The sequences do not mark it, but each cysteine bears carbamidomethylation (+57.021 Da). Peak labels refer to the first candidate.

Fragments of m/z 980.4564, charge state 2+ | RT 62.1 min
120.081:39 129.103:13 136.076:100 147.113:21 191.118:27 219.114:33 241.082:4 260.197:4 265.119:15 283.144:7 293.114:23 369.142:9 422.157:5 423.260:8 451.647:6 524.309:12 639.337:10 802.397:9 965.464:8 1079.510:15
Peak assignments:
mz,ion
120.081,Imm-F
129.103,y(1)-H2O
136.076,Imm-Y
147.113,y(1)
191.118,a(2)
219.114,b(2)
260.197,y(2)
265.119,int TY
293.114,int YE
422.157,int YEE
423.260,y(3)
524.309,y(4)
639.337,y(5)
802.397,y(6)
965.464,y(7)
1079.510,y(8)
Potential peptides: {"AFYEEQINYYDTYIK": "99%"}
Modifications: none; Precursor mass error: +2.3 ppm; Bonds covered: 9 of 14; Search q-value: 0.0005; Neutral mass: 1958.898 Da; Order not fixed by the main ion series: A1-F2, Y3-I7

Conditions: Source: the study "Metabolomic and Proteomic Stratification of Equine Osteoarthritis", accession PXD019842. Sampled organism(s): Equus caballus. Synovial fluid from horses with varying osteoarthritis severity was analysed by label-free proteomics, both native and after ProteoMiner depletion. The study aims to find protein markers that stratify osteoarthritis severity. Conditions of this sample: material: synovial fluid; extract: ProteoMiner depleted. The peptides come from proteins digested with trypsin. These spectra were measured on Q Exactive.